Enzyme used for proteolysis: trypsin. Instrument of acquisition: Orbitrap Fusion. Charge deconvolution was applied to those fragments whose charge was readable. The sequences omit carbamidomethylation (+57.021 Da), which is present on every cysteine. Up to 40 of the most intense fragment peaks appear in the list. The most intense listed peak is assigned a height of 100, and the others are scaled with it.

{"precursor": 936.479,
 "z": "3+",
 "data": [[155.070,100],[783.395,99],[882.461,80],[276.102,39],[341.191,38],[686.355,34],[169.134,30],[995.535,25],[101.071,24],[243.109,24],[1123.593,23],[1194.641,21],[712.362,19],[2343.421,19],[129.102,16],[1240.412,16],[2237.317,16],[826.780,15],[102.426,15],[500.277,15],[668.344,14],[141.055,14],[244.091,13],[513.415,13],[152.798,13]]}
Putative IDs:
  MGSPVTINQVLDQETAQLVAEELGHK - very likely
Monoisotopic mass: 2806.4171 Da; Bond coverage: 9 of 25; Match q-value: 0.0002
Marked peaks: 783.395: y7; 882.461: y8; 276.102: b3; 341.191: y3; 686.355: b7; 995.535: y9; 101.071: Q immonium; 243.109: int NQ; 1123.593: y10; 1194.641: y11; 712.362: y6; 129.102: y1-H2O; 668.344: b7-H2O; 244.091: int DQ